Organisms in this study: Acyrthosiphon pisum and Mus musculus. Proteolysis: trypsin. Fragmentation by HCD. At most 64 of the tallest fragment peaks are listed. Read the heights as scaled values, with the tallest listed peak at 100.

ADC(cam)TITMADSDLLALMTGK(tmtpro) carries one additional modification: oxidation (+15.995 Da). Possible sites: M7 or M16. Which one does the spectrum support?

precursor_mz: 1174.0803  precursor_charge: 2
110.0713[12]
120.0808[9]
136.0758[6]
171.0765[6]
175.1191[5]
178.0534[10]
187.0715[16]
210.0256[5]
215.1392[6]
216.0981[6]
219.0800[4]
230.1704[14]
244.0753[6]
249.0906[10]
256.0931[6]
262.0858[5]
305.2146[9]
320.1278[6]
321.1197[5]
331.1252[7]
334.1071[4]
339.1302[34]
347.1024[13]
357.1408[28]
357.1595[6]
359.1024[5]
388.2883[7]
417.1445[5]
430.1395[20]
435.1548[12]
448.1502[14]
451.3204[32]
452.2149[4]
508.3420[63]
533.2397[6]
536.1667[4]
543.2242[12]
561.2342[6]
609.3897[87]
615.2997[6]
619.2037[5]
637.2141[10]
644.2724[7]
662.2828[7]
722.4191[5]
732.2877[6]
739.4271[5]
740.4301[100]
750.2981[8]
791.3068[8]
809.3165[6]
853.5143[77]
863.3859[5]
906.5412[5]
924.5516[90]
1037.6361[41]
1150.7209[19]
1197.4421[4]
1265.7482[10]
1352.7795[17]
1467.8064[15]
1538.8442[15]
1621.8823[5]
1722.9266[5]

Putting the modification on M7 matches y4 at 740.4301, y5 at 853.5143 and y6 at 924.5516; putting it on M16 does not. Assigned site M7: ADC(cam)TITM(ox)ADSDLLALMTGK(tmtpro).

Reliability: 0.99
Peak identities:
b2: 187.07
internal TI: 215.14
internal M(ox)A: 219.08
internal C(cam)T-H2O: 244.08
internal TM(ox): 249.09
internal C(cam)T: 262.09
tag ion: 305.21
internal TM(ox)A: 320.13
internal M(ox)AD: 334.11
b3: 347.10
b4-H2O: 430.14
internal TM(ox)AD: 435.15
b4: 448.15
y1: 451.32
y2: 508.34
a5: 533.24
b5-H2O: 543.22
b5: 561.23
y3: 609.39
b6-H2O: 644.27
b6: 662.28
y4-H2O: 722.42
y4: 740.43
b7-H2O: 791.31
b7: 809.32
y5: 853.51
y6-H2O: 906.54
y6: 924.55
y7: 1037.64
y8: 1150.72
b11: 1197.44
y9: 1265.75
y10: 1352.78
y11: 1467.81
y12: 1538.84
y13-CH4SO: 1621.88
y14-CH4SO: 1722.93